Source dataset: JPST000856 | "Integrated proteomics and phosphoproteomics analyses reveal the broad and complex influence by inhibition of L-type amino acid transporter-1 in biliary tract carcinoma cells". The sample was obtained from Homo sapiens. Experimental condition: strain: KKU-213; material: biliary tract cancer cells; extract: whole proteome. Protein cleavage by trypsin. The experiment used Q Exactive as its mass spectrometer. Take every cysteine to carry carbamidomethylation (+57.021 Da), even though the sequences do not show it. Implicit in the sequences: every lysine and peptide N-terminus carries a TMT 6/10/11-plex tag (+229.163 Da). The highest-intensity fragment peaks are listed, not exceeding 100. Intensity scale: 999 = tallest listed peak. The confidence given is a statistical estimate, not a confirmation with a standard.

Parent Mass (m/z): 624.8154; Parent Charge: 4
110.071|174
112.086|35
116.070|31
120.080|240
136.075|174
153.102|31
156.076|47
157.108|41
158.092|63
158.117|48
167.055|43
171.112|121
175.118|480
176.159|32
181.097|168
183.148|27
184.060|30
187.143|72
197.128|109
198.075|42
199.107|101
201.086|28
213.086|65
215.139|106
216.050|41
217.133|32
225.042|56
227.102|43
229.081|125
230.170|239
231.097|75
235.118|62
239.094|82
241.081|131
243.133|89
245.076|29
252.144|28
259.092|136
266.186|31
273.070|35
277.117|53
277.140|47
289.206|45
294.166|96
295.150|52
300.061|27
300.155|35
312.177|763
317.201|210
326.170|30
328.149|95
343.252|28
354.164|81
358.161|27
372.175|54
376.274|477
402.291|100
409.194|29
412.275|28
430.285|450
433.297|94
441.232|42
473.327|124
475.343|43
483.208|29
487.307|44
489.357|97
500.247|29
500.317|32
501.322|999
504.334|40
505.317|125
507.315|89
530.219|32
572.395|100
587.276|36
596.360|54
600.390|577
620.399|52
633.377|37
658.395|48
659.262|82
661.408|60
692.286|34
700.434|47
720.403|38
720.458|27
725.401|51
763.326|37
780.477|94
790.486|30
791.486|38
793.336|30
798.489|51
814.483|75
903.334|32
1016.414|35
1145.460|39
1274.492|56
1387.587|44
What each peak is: 175.118: y1 | 312.177: y2 | 793.336: y12²⁺ | 317.201: b1 | 430.285: b2 | 501.322: b3 | 600.390: b4 | 798.489: b6 | 157.108: y1-H2O | 158.092: y1-NH3 | 294.166: y2-H2O | 295.150: y2-NH3 | 409.194: y3-H2O | 412.275: b2-H2O | 780.477: b6-H2O | 289.206: a1 | 402.291: a2 | 473.327: a3 | 572.395: a4 | 171.112: int AV | 181.097: int PT-H2O | 187.143: int TI-CO | 197.128: int VP | 199.107: int PT | 215.139: int TI | 231.097: int EE-CO | 241.081: int EE-H2O | 243.133: int IE | 245.076: int ED | 259.092: int EE | 354.164: int IEE-H2O | 358.161: int LED | 372.175: int IEE | 441.232: int PTIE | 530.219: int EERN[Deamidated] | 110.071: imm(H) | 112.086: imm(R-NH3) | 230.170: intact tag
Proposed peptides: {"SLAVPTIEELEDEEERN[Deamidated]HR": "90%"}
Molecular formula: C102[13C]4H171N28[15N]O40 | Precursor error: -0.7 ppm | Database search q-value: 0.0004